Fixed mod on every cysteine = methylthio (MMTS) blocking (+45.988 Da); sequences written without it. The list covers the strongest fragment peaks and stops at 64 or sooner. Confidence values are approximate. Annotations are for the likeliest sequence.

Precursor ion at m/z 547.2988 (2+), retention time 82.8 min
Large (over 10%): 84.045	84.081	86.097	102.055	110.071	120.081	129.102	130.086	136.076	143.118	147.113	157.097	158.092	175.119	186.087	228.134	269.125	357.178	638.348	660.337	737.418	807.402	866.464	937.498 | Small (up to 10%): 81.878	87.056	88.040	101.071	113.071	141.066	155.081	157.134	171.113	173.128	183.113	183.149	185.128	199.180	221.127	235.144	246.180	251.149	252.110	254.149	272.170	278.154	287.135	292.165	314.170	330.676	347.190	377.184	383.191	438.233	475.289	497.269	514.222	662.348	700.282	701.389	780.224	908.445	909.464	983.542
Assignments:
ion	m/z
y_1 +K	147.113
y_3 +AE	347.190
y_4 +K	475.289
y_5 +Y	638.348
y_6 +V	737.418
y_7 +E	866.464
y_8 +A	937.498
b_1 +(carb)-L	157.097
b_2 +A	228.134
b_3 +E	357.178
y_1-NH3	130.086
b_4-H2O	438.233
a_1	129.102
internal YK	292.165
Imm-E-H2O	84.045
Imm-K-NH3	84.081
Imm-L/I	86.097
Imm-E	102.055
Imm-Y	136.076
Best hit: (carb)-LAEVYKAEK (leaning, 80%)

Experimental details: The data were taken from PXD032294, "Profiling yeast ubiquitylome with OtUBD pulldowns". The origin of the sample is Saccharomyces cerevisiae. Recorded for this sample: material: whole cell lysate, affinity pulldown eluate; medium: YPD; time: mid-exponential phase. enzyme=trypsin. Spectra were acquired on Q Exactive.